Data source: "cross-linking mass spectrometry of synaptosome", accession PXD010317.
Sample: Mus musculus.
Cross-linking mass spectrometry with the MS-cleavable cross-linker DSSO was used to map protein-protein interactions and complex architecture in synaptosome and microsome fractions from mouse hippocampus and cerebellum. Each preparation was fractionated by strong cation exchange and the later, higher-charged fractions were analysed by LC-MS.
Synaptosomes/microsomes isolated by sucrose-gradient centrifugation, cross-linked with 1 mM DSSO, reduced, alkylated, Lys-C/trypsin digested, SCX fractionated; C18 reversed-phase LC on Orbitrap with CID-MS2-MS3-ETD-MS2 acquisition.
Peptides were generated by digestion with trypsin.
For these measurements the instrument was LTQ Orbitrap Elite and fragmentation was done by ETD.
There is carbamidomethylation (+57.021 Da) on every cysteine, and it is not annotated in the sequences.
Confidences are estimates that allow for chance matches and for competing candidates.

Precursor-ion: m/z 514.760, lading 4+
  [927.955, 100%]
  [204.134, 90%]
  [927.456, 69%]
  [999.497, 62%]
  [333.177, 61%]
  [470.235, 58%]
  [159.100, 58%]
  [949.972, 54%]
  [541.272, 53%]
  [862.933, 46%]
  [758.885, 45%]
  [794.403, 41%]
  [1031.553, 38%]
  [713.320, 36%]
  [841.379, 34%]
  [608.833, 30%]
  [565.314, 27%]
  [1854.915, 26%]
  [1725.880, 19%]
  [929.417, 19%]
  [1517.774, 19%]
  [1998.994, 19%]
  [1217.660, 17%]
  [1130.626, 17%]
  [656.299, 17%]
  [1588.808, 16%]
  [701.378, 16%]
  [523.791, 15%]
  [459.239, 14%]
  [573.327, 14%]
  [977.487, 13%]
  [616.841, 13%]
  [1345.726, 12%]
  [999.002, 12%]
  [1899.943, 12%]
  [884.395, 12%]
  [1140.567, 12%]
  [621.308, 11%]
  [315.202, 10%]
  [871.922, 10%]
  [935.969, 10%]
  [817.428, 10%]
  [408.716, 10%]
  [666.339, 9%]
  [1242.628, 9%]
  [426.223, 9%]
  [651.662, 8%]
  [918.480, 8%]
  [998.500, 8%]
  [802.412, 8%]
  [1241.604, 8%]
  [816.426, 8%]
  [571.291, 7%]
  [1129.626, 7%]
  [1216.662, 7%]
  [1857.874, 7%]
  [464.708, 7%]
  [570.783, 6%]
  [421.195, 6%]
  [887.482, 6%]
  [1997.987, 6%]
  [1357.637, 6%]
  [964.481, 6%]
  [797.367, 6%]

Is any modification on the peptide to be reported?
None.

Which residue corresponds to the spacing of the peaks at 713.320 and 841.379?
The step is 128.059; glutamine (Q) has residue mass 128.059 and matches it.

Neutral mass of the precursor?
In daltons, 2055.011, from (m/z − 1.00728) × 4.

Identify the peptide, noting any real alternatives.
SVEHADGQSVLTDSLWRR, 0.99

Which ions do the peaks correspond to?
159.100 [z1 +R] | 315.202 [z2 +R] | 816.426 [z6] | 408.716 [z6++] | 459.239 [z7++ +T] | 1129.626 [z9 +VL] | 565.314 [z9++] | 1216.662 [z10 +S] | 608.833 [z10++] | 701.378 [z12++ +GQ] | 758.885 [z13++ +D] | 794.403 [z14++ +A] | 862.933 [z15++ +H] | 927.456 [z16++ +E] | 651.662 [z17+++ +V] | 204.134 [c2 +SV] | 333.177 [c3 +E] | 470.235 [c4 +H] | 541.272 [c5 +A] | 656.299 [c6 +D] | 713.320 [c7 +G] | 841.379 [c8 +Q] | 421.195 [c8++] | 464.708 [c9++ +S] | 1140.567 [c11 +VL] | 570.783 [c11++] | 1241.604 [c12 +T] | 621.308 [c12++] | 871.922 [c16++] | 949.972 [c17++ +R] | 817.428 [z6+H] | 918.480 [z7+H] | 1130.626 [z9+H] | 1217.660 [z10+H] | 1345.726 [z11+H] | 1517.774 [z13+H] | 1588.808 [z14+H] | 1854.915 [z16+H] | 927.955 [z16++ iso1]

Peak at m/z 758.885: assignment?
You are looking at z13++ at m/z 758.885, which corresponds to the last 13 residues (DGQSVLTDSLWRR), charge 2+.

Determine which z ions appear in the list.
z1, z2, z6, z7, z9, z10, z12, z13, z14, z15, z16 and z17.

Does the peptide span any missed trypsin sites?
1 skipped, after R17.